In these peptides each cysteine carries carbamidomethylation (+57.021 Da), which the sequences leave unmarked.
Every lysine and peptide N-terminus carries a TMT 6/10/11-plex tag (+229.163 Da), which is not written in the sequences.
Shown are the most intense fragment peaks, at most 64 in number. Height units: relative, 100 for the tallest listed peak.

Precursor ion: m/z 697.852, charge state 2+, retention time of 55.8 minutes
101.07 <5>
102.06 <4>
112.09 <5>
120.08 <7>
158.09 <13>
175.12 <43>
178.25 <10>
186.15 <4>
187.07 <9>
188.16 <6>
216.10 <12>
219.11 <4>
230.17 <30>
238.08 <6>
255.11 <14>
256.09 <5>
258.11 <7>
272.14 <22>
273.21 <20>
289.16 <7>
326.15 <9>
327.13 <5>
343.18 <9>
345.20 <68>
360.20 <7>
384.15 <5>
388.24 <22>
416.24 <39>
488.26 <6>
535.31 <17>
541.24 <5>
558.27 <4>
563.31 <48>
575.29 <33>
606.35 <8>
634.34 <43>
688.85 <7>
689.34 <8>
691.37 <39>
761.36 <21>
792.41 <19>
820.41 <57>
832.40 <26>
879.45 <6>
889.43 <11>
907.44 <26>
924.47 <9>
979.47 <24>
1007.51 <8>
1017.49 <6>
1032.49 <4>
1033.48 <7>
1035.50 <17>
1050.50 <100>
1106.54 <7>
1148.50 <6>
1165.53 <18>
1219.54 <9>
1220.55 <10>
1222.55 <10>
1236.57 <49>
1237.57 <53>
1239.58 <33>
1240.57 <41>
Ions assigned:
mz,ion
175.12,y1
289.16,y2
360.20,y3
488.26,y4
575.29,y5
761.36,y7
832.40,y8
979.47,y9
1050.50,y10
345.20,b1
416.24,b2
563.31,b3
634.34,b4
691.37,b5
820.41,b6
907.44,b7
1035.50,b8
1106.54,b9
158.09,y1-NH3
272.14,y2-NH3
343.18,y3-NH3
558.27,y5-NH3
1032.49,y10-H2O
1033.48,y10-NH3
889.43,b7-H2O
1017.49,b8-H2O
388.24,a2
535.31,a3
606.35,a4
792.41,a6
879.45,a7
1007.51,a8
688.85,parent-H2O²⁺
689.34,parent-NH3²⁺
187.07,int GE
216.10,int SQ
219.11,int AF
258.11,int AGE
101.07,imm Q
102.06,imm E
112.09,imm R-NH3
120.08,imm F
230.17,tag ion
First choice: DAFAGESQANR [firm, 99%]
PTMs: only the fixed ones
Bonds covered: 10 of 10
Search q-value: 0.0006
Protein's organism: Desulfitobacterium hafniense
Cleavage: one end was not made by the enzyme

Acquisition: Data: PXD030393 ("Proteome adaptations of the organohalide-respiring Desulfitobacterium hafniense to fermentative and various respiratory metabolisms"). The sample analysed here came from Desulfitobacterium hafniense DCB-2. Recorded for this sample: strain: DCB-2; material: cells; extract: OFF-Gel peptide fraction; fraction: 01. Protease used: trypsin. Instrument: Orbitrap Fusion Lumos; fragmentation: HCD.